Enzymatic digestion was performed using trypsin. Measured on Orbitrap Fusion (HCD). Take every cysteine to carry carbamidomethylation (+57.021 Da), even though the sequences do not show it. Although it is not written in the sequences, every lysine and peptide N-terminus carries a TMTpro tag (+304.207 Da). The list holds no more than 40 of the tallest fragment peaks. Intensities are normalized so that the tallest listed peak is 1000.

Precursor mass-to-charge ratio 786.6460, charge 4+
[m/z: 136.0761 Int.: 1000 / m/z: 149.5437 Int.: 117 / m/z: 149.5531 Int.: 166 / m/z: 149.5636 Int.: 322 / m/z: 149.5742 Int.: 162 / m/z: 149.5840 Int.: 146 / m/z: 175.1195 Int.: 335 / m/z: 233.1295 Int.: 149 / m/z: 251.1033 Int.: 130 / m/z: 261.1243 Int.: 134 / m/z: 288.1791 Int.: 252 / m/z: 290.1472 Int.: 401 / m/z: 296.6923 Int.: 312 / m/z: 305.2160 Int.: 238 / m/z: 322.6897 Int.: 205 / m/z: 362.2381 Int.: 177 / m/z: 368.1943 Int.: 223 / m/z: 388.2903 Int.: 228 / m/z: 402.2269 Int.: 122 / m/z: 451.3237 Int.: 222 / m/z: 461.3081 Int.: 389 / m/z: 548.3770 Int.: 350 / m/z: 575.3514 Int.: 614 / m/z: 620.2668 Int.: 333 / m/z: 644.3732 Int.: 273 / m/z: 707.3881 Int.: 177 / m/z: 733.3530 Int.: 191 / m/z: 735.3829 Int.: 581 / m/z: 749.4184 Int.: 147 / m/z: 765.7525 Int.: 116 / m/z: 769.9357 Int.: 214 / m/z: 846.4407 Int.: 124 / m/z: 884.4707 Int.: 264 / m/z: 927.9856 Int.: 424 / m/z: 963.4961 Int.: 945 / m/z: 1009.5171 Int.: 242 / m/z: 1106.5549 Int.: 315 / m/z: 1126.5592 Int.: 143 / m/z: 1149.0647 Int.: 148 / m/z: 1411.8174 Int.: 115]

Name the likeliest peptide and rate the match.
1) GVNCIDYYSGGDKPYLISGADDR	0.99

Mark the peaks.
136.0761 [imm(Y)], 963.4961 [b6], 575.3514 [b3], 735.3829 [b4], 927.9856 [y15(2+)], 290.1472 [y2], 461.3081 [b2], 175.1195 [y1], 620.2668 [y6], 1106.5549 [y10], 884.4707 [y14(2+)], 1009.5171 [y16(2+)], 305.2160 [intact tag], 769.9357 [y11(2+)], 733.3530 [y7], 707.3881 [a4], 362.2381 [b1], 233.1295 [int PY-CO], 1126.5592 [b7], 261.1243 [int PY], 251.1033 [int YS], 846.4407 [y8]